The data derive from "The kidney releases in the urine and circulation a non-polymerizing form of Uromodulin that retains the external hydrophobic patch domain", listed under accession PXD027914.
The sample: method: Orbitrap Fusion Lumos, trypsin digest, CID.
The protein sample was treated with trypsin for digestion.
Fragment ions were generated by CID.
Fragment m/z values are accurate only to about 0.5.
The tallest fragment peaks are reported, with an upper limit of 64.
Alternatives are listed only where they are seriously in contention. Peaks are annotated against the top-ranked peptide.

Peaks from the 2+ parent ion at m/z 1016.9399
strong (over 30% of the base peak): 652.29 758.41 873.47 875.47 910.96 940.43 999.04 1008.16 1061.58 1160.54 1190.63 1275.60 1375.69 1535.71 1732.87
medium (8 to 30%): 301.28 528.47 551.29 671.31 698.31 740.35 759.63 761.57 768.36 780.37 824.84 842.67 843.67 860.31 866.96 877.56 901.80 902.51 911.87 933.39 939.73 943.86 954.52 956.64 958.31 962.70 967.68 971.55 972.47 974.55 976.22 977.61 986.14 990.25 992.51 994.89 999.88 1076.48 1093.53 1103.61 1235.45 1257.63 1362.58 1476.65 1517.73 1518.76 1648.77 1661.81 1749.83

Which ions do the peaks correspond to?
y5 = 551.29, y6 +T = 652.29, y7 +Q = 780.37, y8 +C(cam) = 940.43, y9 +Y = 1103.61, y10 +G = 1160.54, y11 +D = 1275.60, y12 +S = 1362.58, y13 +N = 1476.65, y15^2+ +DQ = 860.31, y16^2+ +T = 910.96, y17^2+ +I = 967.68, b6 = 671.31, b7 +S = 758.41, b8 +D = 873.47, b10 +GY = 1093.53, y11-H2O = 1257.63, b7-H2O = 740.35, b10-NH3 = 1076.48, b11-H2O = 1235.45, p-H2O^2+ = 1008.16

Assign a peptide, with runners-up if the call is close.
1. VITDQNSDGYC(cam)QTGTMSR (prob. 99%)

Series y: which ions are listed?
y5, y6, y7, y8, y9, y10, y11, y12, y13, y15, y16 and y17.

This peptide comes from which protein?
Desmoplakin (DSP, P15924), residues 47 to 64.

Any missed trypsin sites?
None present.

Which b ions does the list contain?
b6, b7, b8 and b10.